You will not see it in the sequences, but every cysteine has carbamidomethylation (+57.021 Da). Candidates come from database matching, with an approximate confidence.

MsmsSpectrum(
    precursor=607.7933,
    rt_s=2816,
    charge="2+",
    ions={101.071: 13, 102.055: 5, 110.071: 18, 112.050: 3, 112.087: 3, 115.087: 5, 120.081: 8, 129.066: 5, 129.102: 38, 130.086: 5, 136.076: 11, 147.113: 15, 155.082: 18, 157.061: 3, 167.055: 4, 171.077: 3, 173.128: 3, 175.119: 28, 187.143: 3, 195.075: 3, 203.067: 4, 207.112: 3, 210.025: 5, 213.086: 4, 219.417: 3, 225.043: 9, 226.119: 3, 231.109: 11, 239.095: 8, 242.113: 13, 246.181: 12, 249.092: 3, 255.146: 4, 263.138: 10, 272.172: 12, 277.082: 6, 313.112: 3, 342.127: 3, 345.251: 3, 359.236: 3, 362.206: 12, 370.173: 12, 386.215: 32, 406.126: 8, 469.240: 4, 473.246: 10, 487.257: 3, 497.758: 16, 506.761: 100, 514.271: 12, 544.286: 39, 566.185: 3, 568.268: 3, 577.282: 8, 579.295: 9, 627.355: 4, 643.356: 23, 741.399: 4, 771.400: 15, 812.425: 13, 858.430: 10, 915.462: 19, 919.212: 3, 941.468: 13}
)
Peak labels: {"y1": 175.119, "y2": 272.172, "y3": 386.215, "y4": 473.246, "y5": 544.286, "y6": 643.356, "y9": 915.462, "y10++": 506.761, "b2": 203.067, "y2-NH3": 255.146, "y10-H2O++": 497.758, "internal PG": 155.082, "internal SPG": 242.113, "internal PGSQ": 370.173, "internal PGSQV": 469.240, "imm. Q": 101.071, "imm. R-NH3": 112.087}
Top hit: N[+0.9840]SPGSQVASNPR (99%)
Molecular formula: C48H79N17O20
Error: +2.7 ppm
Intensity explained: 51%
Observed mass: 1213.572 Da

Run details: The sample is from Homo sapiens. Sample details: strain: primary erythroid progenitor (CFU-E) cells; material: whole cell lysate; clinical group: healthy donor; treatment: unstimulated, growth factor deprived; method: label-free LC-MS/MS, Q Exactive. Protease: trypsin. Fragmentation type: HCD.